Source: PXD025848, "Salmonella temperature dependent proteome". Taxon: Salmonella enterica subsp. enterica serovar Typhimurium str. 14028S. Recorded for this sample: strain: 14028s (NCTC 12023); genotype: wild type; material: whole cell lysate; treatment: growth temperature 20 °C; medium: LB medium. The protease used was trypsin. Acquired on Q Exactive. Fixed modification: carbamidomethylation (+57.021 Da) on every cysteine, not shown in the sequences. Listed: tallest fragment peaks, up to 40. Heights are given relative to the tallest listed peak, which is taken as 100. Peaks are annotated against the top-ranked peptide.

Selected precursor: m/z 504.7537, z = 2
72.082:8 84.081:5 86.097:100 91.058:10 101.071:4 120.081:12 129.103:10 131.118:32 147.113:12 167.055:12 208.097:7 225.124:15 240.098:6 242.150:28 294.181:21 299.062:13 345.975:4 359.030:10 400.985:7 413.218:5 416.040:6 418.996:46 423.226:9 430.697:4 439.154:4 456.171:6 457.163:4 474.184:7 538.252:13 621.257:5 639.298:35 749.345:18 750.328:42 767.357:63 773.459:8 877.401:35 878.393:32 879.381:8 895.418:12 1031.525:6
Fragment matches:
86.097 immonium L/I
767.357 y6
750.328 y6-NH3
639.298 y5
877.401 y7-H2O
878.393 y7-NH3
242.150 b2
294.181 y2
749.345 y6-H2O
225.124 b2-NH3
538.252 y4
147.113 y1
120.081 immonium F
895.418 y7
129.103 y1-H2O
423.226 y3
474.184 int(QTDE)
84.081 immonium K-NH3
101.071 immonium Q
Peptide: LQQTDEFK
P(correct): 0.99
Formula: C44H69N11O16; Calculated mass: 1007.4924 Da; Precursor mass error: +0.5 ppm; Share of listed intensity explained: 69%; Bond coverage: 7 of 7; Measured neutral mass: 1007.493 Da